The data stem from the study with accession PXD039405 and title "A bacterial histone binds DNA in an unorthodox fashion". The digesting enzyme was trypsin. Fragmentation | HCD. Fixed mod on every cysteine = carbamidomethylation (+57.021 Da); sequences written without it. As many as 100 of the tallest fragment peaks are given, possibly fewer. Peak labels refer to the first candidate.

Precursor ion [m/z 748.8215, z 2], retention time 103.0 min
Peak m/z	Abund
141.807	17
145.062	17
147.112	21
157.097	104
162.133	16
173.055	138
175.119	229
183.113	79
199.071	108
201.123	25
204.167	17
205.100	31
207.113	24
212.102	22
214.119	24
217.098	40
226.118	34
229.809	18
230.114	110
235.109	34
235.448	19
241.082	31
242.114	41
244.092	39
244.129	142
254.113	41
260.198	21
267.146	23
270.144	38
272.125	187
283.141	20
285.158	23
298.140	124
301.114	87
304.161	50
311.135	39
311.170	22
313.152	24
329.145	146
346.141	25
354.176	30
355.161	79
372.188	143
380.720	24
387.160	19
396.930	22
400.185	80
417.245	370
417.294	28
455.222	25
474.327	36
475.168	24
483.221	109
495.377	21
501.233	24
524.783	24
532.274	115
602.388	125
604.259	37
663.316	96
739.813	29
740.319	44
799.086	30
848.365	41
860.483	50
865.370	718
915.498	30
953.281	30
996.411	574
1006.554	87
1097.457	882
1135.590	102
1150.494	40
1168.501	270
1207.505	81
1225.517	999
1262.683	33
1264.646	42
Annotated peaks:
175.119 y(1) +R
304.161 y(2) +E
417.245 y(3) +L
532.274 y(4) +D
663.316 y(5) +M
865.370 y(7) +DS
996.411 y(8) +M
1097.457 y(9) +T
1168.501 y(10) +A
1225.517 y(11) +G
173.055 b(2) +DG
272.125 b(3) +V
329.145 b(4) +G
400.185 b(5) +A
501.233 b(6) +T
1150.494 y(10)-H2O
1207.505 y(11)-H2O
604.259 y(11)-H2O^2
254.113 b(3)-H2O
311.135 b(4)-H2O
483.221 b(6)-H2O
145.062 a(2)
244.129 a(3)
372.188 a(5)
739.813 parent-H2O^2
157.097 int(GV)
212.102 int(GAT-H2O)
214.119 int(GVG)
230.114 int(GAT)
740.319 parent-H2O^2 13C
Possible sequences:
#1 DGVGATMDSMDLER: 99%
Mods: none; Elemental formula: C58H97N17O25S2; Precursor error: +0.1 ppm; Explained intensity: 75%; Protein: Elongation factor G 2 (fusA2, Q6MP77); Position in protein: 47-60; Stretches of unproven order: D1-G2, D8-S9